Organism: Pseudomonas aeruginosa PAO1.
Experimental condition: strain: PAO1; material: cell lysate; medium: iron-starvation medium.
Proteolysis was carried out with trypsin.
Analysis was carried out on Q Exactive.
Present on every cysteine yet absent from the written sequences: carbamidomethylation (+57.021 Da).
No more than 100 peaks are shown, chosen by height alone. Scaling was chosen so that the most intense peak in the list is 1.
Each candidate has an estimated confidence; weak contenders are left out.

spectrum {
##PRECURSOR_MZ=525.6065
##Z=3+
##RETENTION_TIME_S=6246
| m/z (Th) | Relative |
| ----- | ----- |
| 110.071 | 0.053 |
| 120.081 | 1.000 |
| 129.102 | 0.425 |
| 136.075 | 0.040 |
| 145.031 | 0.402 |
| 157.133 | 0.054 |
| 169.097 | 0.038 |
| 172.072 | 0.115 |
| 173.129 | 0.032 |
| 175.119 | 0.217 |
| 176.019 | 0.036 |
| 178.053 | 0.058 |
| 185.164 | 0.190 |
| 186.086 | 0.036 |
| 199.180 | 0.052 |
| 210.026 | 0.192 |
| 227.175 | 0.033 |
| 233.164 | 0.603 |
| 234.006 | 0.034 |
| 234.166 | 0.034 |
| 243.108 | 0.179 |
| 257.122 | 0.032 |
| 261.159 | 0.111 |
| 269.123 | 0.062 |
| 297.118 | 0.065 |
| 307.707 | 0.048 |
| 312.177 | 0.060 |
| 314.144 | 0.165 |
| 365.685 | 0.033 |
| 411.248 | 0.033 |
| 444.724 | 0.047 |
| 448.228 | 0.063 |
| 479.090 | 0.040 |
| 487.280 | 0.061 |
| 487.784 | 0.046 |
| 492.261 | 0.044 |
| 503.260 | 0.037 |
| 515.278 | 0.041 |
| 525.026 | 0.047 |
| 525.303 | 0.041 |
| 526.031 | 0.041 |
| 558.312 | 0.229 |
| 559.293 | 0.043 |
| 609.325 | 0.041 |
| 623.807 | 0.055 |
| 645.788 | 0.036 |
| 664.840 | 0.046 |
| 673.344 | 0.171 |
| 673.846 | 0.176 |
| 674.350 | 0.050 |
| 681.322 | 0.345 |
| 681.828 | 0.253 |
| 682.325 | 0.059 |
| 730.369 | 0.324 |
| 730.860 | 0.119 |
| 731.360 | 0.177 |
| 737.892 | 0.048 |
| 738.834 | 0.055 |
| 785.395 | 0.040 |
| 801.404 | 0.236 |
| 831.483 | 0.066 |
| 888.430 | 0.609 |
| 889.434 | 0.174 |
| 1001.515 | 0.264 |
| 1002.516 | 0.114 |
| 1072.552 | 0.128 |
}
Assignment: FLGNAALSAGDFVHR
Confidence: 99%
Other candidates: none close
PTMs: none; Molecular formula: C71H107N21O20; Theoretical neutral mass: 1573.8001 Da; Mass error: -1.6 ppm; Matched intensity: 58%; Bond coverage: 11 of 14; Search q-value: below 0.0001; Protein match: Probable acetolactate synthase large subunit (PA4180, Q9HWK1); Species: Pseudomonas aeruginosa; Measured neutral mass: 1573.798 Da
Peak annotations: imm F at 120.08, y8 at 888.43, a2 at 233.16, y6 at 730.37, y9 at 1001.52, y7 at 801.40, y4 at 558.31, y1 at 175.12, int(GNA) at 243.11, y8 13C at 889.43, y5 at 673.34, int(GNAA) at 314.14, y10 at 1072.55, int(GN) at 172.07, y9 13C at 1002.52, b2 at 261.16, y2 at 312.18, imm H at 110.07, y5 13C at 674.35, y8(2+) at 444.72, y9-18(2+) at 492.26, b5 at 503.26, int(NA) at 186.09, a2 13C at 234.17, y6(2+) at 365.69, y3 at 411.25, int(NAA) at 257.12